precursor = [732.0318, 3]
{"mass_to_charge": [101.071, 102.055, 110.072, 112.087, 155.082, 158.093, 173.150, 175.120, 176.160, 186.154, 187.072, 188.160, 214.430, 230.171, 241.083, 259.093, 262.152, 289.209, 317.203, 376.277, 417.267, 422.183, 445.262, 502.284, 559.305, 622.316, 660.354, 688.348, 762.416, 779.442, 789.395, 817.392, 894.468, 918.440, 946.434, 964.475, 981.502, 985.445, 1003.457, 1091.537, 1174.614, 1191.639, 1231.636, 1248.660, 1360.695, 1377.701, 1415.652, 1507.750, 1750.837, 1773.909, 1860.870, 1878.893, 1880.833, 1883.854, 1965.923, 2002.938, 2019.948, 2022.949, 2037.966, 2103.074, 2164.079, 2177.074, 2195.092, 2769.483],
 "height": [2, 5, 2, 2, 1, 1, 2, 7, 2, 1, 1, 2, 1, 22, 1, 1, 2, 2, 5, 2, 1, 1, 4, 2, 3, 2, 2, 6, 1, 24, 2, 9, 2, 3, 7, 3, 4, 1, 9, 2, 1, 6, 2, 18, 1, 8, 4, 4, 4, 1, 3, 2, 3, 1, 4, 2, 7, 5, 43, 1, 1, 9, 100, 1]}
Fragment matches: y1 (175.120); y2 (262.152); y3 (422.183); y4 (779.442); y5 (894.468); y6 (981.502); y8 (1191.639); y9 (1248.660); y10 (1377.701); b1 (317.203); b2 (445.262); b3 (502.284); b4 (559.305); b5 (688.348); b6 (817.392); b7 (946.434); b8 (1003.457); b12 (1415.652); y1-NH3 (158.093); y4-NH3 (762.416); y6-NH3 (964.475); y8-NH3 (1174.614); y9-NH3 (1231.636); y15-NH3 (1860.870); b8-H2O (985.445); b15-NH3 (2002.938); a1 (289.209); a2 (417.267); a5 (660.354); a6 (789.395); a7 (918.440); immonium Q (101.071); immonium E (102.055); immonium R-NH3 (112.087); intact tag (230.171)
Interpretation: (tmt)-SQGGEEEGPLSDK(tmt)C(cam)SR (secure)
Modifications: a TMT 6/10/11-plex tag on the N-terminus, a TMT 6/10/11-plex tag on K13 and carbamidomethylation on C14 | Elemental formula: C83[13C]8H150N24[15N]2O34S | Error: -0.1 ppm | Backbone bonds with an ion: 14 of 15 | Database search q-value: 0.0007 | Protein match: Repressor of RNA polymerase III transcription MAF1 homolog (MAF1, Q9H063) | Protein positions: 75-90 | Species: Homo sapiens

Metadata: Taxonomy: Homo sapiens. Recorded for this sample: strain: iPSC line with NKX2-1 GFP and SFTPC tdTomato reporters; material: iPSC-derived alveolar epithelial type 2 cells; genotype: doxycycline-inducible KRAS G12D in AAVS1; extract: whole proteome; tmt mix: doxycycline vs vehicle. enzyme=trypsin. Instrument for these spectra: Q Exactive HF-X. Fragment m/z values are singly charged equivalents where a charge could be assigned, and as recorded otherwise.